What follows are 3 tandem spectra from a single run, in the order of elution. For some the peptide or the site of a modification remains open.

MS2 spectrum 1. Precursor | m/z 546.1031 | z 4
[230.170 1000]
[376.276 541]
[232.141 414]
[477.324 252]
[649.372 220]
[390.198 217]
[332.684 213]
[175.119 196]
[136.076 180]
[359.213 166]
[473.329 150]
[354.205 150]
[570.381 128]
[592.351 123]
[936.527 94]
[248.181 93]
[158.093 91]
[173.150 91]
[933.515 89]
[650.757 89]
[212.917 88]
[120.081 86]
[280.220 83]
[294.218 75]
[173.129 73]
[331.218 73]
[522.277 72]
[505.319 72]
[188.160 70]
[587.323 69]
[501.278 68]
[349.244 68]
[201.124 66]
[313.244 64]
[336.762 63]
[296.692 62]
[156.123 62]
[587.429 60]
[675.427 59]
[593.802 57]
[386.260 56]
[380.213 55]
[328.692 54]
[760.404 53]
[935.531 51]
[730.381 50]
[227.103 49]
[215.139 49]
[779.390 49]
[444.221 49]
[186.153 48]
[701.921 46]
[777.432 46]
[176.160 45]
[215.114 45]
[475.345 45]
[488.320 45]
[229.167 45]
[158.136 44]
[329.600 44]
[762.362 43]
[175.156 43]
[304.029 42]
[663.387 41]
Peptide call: (+229.16)-K(+229.16)LPEK(+229.16)PK(+229.16)PN(+0.98)GR
Probability: 50%
Assignments:
| m/z | ion |
|---|---|
| 175.119 | y1 |
| 232.141 | y2 |
| 444.221 | y4 |
| 587.429 | b1 |
| 294.218 | b1++ |
| 650.757 | b9+++ |
| 158.093 | y1-NH3 |
| 215.114 | y2-NH3 |
| 230.170 | cleaved tag |

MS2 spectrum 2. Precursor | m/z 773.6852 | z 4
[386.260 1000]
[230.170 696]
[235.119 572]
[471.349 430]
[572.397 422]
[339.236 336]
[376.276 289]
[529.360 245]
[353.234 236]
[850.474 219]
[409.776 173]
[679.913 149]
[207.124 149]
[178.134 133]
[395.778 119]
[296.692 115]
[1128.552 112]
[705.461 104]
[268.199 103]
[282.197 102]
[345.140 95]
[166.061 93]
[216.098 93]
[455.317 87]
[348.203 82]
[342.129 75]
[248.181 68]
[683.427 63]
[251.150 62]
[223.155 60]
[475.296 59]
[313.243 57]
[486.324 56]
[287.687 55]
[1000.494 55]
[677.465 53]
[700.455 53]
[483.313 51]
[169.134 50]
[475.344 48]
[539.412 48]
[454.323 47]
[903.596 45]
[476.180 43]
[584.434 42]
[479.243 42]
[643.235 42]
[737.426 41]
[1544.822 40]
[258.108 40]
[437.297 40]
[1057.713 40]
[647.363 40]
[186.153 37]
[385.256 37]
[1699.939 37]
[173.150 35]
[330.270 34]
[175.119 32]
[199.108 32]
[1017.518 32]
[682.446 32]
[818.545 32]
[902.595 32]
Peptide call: IK(+229.16)PHLMSQEVPEDWDK(+229.16)QPVK(+229.16)
Probability: 99%
Assignments:
| m/z | ion |
|---|---|
| 376.276 | y1 |
| 475.344 | y2 |
| 572.397 | y3 |
| 700.455 | y4 |
| 1057.713 | y5 |
| 529.360 | y5++ |
| 679.913 | y7++ |
| 737.426 | y8++ |
| 1699.939 | y10 |
| 850.474 | y10++ |
| 471.349 | b2 |
| 705.461 | b4 |
| 353.234 | b4++ |
| 818.545 | b5 |
| 409.776 | b5++ |
| 475.296 | b6++ |
| 647.363 | b9++ |
| 682.446 | y4-H2O |
| 683.427 | y4-NH3 |
| 454.323 | b2-NH3 |
| 677.465 | a4 |
| 342.129 | internal PED |
| 345.140 | internal SQE |
| 348.203 | internal PHL |
| 476.180 | internal MSQE |
| 479.243 | internal PHLM |
| 643.235 | internal PEDWD |
| 1000.494 | internal PEDWDK(+229.16) |
| 230.170 | cleaved tag |

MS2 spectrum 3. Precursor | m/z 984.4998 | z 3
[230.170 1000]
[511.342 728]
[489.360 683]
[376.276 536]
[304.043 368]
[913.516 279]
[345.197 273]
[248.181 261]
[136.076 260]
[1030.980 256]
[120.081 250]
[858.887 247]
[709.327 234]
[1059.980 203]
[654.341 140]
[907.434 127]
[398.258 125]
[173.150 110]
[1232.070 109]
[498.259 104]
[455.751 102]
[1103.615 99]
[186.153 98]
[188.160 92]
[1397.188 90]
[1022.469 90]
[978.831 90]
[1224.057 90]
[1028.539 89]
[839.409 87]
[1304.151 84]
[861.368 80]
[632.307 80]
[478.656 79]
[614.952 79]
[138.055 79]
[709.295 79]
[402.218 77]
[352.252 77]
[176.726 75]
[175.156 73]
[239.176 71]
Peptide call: (+229.16)-DGETFQLMGLYGREPDLSSDIK(+229.16) with a sodium ion in place of a proton (+21.982 Da) (unlocalised)
Probability: 40%
Assignments:
| m/z | ion |
|---|---|
| 376.276 | y1 |
| 489.360 | y2 |
| 1103.615 | y8 |
| 1304.151 | y21++ |
| 345.197 | b1 |
| 402.218 | b2 |
| 632.307 | b4 |
| 907.434 | b6 |
| 1030.980 | b16++ |
| 1232.070 | b20++ |
| 1022.469 | b16-NH3++ |
| 978.831 | precursor-NH3+++ |
| 120.081 | imm. F |
| 136.076 | imm. Y |
| 230.170 | cleaved tag |

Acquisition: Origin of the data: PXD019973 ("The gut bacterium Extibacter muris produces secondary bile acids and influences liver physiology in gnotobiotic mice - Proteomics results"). Sample organism: Mus musculus. Proteins were proteolysed with trypsin. The peptides were measured on Q Exactive HF.